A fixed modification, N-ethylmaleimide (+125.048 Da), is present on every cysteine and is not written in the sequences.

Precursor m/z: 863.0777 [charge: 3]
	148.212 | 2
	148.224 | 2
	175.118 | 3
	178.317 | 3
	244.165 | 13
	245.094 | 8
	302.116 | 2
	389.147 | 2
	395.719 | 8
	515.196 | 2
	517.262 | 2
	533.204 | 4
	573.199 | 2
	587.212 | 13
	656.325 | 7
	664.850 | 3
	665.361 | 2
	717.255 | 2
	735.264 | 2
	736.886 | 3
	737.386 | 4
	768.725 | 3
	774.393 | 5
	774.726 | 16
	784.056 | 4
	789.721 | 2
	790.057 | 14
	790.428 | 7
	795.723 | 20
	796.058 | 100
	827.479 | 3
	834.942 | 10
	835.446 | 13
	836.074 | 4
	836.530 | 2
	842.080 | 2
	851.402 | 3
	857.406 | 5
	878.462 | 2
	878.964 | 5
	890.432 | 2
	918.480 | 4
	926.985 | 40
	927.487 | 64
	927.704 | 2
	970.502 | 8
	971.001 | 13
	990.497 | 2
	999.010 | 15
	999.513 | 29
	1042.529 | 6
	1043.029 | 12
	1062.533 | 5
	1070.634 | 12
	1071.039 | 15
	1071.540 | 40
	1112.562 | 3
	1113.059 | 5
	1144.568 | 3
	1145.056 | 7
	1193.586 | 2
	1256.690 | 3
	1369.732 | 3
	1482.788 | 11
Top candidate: DSPM(ox)GSGSPSPVGSPVVGADGSAPFRR
Reliability: 0.99
Mods: oxidation on M4
Calculated mass: 2586.2133 Da
Explained intensity: 52%
Order taken from the database: D1-S2, P11-V12, G13-S14, P15-V17, G18-D20, G21-R26
Peak assignments: 175.118 y1 +R, 790.428 y7, 395.719 y7++, 517.262 y10++ +GAD, 664.850 y13++ +PVV, 736.886 y15++ +GS, 834.942 y17++ +PV, 878.462 y18++ +S, 926.985 y19++ +P, 970.502 y20++ +S, 999.010 y21++ +G, 1042.529 y22++ +S, 1071.039 y23++ +G, 1144.568 y24++ +M(ox), 795.723 y25+++ +P, 735.264 b8, 918.480 y19-NH3++, 990.497 y21-NH3++, 1062.533 y23-NH3++, 1112.562 y24-CH4SO++, 573.199 b6-H2O, 717.255 b8-H2O, 857.406 precursor-NH3+++, 302.116 internal PM(ox)G, 389.147 internal SPM(ox)G, 533.204 internal PM(ox)GSGS, 737.386 y15++ 13C, 835.446 y17++ 13C, 878.964 y18++ 13C, 927.487 y19++ 13C, 971.001 y20++ 13C, 999.513 y21++ 13C, 1043.029 y22++ 13C, 1113.059 y24-CH4SO++ 13C

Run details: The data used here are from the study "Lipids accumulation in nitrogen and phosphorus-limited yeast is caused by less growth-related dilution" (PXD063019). The study covers Yarrowia lipolytica and Rhodotorula toruloides. Sample conditions: strain: IFO0880; material: cells; method: label-free data-dependent acquisition, Orbitrap Fusion Lumos. Protein cleavage by trypsin. The spectra were recorded with HCD fragmentation.